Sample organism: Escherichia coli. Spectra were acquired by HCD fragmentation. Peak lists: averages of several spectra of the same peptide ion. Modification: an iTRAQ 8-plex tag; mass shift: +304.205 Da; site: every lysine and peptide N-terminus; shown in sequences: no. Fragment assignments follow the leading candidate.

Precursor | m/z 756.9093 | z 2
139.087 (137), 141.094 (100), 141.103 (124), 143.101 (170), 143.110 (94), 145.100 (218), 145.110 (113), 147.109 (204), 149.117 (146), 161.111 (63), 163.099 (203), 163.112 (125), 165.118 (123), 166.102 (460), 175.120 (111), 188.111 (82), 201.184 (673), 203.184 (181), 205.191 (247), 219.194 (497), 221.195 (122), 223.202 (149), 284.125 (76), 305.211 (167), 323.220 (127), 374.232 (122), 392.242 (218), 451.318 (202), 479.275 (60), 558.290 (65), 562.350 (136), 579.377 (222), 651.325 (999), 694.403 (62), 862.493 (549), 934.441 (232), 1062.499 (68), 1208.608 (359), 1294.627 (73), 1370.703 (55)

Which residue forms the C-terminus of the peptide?
Lysine, i.e. K.

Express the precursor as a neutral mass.
1511.804 Da; that is (m/z − 1.00728) times 2.

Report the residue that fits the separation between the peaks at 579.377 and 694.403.
A difference of 115.026 is observed; it matches aspartate (D), residue mass 115.027.

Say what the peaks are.
y1 (451.318), y2 (579.377), y3 (694.403), y5 (862.493), b1 (392.242), b2 (479.275), b4 (651.325), b7 (934.441), b8 (1062.499), y2-NH3 (562.350), internal DPA (284.125), tag ion (305.211)

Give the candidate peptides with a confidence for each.
1. SSGDPADQK [0.99]

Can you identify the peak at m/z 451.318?
Peak m/z 451.318 -> y1: the last residue (K), charge 1+.

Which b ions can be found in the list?
b1, b2, b4, b7 and b8.

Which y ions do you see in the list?
y1, y2, y3 and y5.